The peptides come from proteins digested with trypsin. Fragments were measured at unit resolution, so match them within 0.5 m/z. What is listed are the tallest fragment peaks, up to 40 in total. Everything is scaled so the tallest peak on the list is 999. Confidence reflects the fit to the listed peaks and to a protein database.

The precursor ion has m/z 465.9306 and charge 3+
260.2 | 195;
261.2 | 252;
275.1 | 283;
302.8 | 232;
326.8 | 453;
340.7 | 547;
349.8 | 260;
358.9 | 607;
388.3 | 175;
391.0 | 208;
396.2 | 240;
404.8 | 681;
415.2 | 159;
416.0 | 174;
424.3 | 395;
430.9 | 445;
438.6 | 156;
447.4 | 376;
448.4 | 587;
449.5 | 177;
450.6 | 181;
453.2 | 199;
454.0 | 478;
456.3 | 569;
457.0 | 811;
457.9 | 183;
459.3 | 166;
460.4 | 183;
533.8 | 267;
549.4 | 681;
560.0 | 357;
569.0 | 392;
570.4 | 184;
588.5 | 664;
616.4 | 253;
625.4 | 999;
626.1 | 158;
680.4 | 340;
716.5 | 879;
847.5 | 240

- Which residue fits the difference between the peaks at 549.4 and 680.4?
  The match is methionine (M): gap 131.0, residue mass 131.0.

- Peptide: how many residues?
  The peptide has 12 residues.

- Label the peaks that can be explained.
  y2 = 260.2, y4 = 460.4, y5 = 588.5, y6 = 716.5, y6++ = 358.9, y7 = 847.5, y7++ = 424.3, b5 = 549.4, b5++ = 275.1, b6 = 680.4, b6++ = 340.7, b7++ = 404.8, b10++ = 569.0, b11++ = 625.4, y5-H2O = 570.4, y6-H2O++ = 349.8, b11-H2O++ = 616.4

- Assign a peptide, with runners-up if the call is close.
  IHQVAMQQTVLK
Reliability: 0.99